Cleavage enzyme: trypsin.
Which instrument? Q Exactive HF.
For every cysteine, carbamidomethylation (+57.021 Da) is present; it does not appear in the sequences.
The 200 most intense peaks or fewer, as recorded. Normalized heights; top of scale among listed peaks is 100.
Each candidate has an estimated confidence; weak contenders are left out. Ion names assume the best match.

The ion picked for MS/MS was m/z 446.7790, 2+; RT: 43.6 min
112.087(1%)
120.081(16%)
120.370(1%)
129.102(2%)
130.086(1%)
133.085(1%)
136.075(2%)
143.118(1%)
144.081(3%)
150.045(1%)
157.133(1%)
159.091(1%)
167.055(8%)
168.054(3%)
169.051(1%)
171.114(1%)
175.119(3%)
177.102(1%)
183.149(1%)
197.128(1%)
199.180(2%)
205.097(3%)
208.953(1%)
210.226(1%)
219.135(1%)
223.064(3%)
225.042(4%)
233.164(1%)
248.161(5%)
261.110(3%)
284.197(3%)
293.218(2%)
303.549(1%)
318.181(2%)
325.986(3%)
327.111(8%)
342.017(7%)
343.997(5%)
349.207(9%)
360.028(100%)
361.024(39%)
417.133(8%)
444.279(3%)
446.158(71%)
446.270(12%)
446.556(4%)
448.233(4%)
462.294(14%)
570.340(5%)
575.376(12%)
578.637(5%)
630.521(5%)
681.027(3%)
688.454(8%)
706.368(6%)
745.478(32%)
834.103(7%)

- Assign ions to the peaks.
  imm F (120.081), y1-H2O (129.102), y1-NH3 (130.086), a2 (177.102), b2 (205.097), y2 (248.161), internal-GLI (284.197), b3 (318.181), y3 (349.207), y4-H2O (444.279), y4 (462.294), y5 (575.376), y6 (688.454), y7 (745.478)

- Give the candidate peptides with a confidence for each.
  1. FGLILTTK (high, 99%)